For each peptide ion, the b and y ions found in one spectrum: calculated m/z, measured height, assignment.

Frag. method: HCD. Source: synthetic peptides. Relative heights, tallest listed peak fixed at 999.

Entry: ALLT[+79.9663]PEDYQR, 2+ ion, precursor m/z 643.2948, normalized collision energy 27
(807.363,999) = y6;
(185.128,300) = b2;
(551.234,140) = y8^2;
(988.377,140) = y7;
(404.185,120) = y6^2;
(1101.461,120) = y8;
(298.213,70) = b3;
(466.241,70) = y3;
(581.268,60) = y4;
(710.310,60) = y5;
(175.119,50) = y1;
(607.776,50) = y9^2;
(479.227,30) = b4;
(303.178,20) = y2

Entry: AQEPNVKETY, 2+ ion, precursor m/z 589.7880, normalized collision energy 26
(200.103,999) = b2;
(850.430,739) = y7;
(329.146,539) = b3;
(979.473,270) = y8;
(182.081,230) = y1;
(540.266,180) = y4;
(283.129,120) = y2;
(425.719,110) = y7^2;
(639.310,80) = b6;
(499.251,70) = b9^2;
(997.495,70) = b9;
(490.240,50) = y8^2;
(896.447,50) = b8;
(554.269,30) = y9^2;
(753.378,30) = y6;
(448.727,20) = b8^2;
(412.171,10) = y3

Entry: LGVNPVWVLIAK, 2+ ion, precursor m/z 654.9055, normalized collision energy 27
(925.587,999) = y8;
(1039.630,370) = y9;
(384.224,330) = b4;
(463.297,260) = y8^2;
(729.466,230) = y6;
(520.319,220) = y9^2;
(270.181,170) = b3;
(218.150,120) = y2;
(171.113,90) = b2;
(828.534,90) = y7;
(444.318,80) = y4;
(543.386,80) = y5;
(1195.720,80) = y11;
(331.234,60) = y3;
(147.113,30) = y1;
(580.345,30) = b6;
(978.577,30) = b9;
(1138.698,30) = y10;
(481.277,20) = b5;
(569.853,20) = y10^2;
(865.493,20) = b8;
(766.425,10) = b7;
(1091.661,10) = b10

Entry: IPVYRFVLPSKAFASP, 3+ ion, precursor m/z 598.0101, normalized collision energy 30
(875.514,999) = b7;
(116.071,989) = y1;
(438.261,509) = b7^2;
(804.425,509) = y8;
(839.969,500) = y15^2;
(203.103,380) = y2;
(402.716,290) = y8^2;
(791.443,270) = y14^2;
(988.598,270) = b8;
(211.144,190) = b2;
(741.909,160) = y13^2;
(388.726,60) = b6^2;
(707.372,60) = y7;
(759.945,60) = b13^2;
(494.803,50) = b8^2;
(686.411,40) = b12^2;
(776.445,40) = b6;
(310.213,30) = b3;
(620.340,30) = y6;
(629.377,30) = b5;
(650.892,30) = b11^2;
(838.980,30) = b15^2;
(917.509,30) = y9;
(1172.683,30) = b10;
(459.258,20) = y9^2;
(795.464,20) = b14^2